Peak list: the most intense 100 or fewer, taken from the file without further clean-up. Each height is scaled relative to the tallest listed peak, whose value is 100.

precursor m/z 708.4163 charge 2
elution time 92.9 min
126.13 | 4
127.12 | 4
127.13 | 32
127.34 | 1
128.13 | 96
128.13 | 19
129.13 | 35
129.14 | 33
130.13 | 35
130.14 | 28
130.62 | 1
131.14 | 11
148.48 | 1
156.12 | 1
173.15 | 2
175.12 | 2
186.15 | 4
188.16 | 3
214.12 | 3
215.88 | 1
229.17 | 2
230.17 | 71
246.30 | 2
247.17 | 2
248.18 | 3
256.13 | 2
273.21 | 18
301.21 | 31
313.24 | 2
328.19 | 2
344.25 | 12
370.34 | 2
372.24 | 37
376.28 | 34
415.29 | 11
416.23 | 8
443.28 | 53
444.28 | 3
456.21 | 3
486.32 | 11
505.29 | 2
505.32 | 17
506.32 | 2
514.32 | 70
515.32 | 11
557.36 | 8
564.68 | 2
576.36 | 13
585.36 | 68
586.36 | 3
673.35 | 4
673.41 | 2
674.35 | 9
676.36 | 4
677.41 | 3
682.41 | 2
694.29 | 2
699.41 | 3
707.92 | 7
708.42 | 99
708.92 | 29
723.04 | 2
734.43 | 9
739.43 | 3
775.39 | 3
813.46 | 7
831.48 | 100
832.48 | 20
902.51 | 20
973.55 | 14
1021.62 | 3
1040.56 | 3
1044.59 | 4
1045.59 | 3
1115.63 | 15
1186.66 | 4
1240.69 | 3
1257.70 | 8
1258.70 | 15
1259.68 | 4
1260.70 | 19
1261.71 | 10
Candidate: (+229.16)-AAAAAPGTAEK(+229.16) - 99%
Calculated monoisotopic mass: 1414.8186 Da
Mass error: -0.4 ppm
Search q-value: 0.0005
Neutral mass: 1414.818 Da
Stretches of unproven order: none
Annotated peaks: 126.13 (reporter) | 127.12 (reporter) | 127.13 (reporter) | 128.13 (reporter) | 128.13 (reporter) | 129.13 (reporter) | 129.14 (reporter) | 130.13 (reporter) | 130.14 (reporter) | 131.14 (reporter) | 214.12 (internal-AAA) | 230.17 (tag ion) | 256.13 (internal-PGT) | 273.21 (a(1)) | 301.21 (b(1)) | 344.25 (a(2)) | 372.24 (b(2)) | 376.28 (y(1)) | 415.29 (a(3)) | 443.28 (b(3)) | 444.28 (b(3) isotope) | 456.21 (internal-PGTAE) | 486.32 (a(4)) | 505.32 (y(2)) | 506.32 (y(2) isotope) | 514.32 (b(4)) | 515.32 (b(4) isotope) | 557.36 (a(5)) | 576.36 (y(3)) | 585.36 (b(5)) | 586.36 (b(5) isotope) | 677.41 (y(4)) | 682.41 (b(6)) | 699.41 (p-H2O++) | 708.42 (p++) | 708.92 (p++ isotope) | 734.43 (y(5)) | 739.43 (b(7)) | 813.46 (y(6)-H2O) | 831.48 (y(6)) | 832.48 (y(6) isotope) | 902.51 (y(7)) | 973.55 (y(8)) | 1040.56 (b(10)) | 1044.59 (y(9)) | 1045.59 (y(9) isotope) | 1115.63 (y(10))

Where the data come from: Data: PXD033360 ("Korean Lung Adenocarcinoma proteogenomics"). Sample: Homo sapiens. Sample conditions: material: lung tissue; clinical group: never-smoker lung adenocarcinoma without EGFR or ALK alteration; extract: tryptic peptides, high-pH reversed-phase fraction, global proteome; fraction: 12. The protein sample was treated with trypsin for digestion. Fragmentation by HCD; spectra measured on Q Exactive.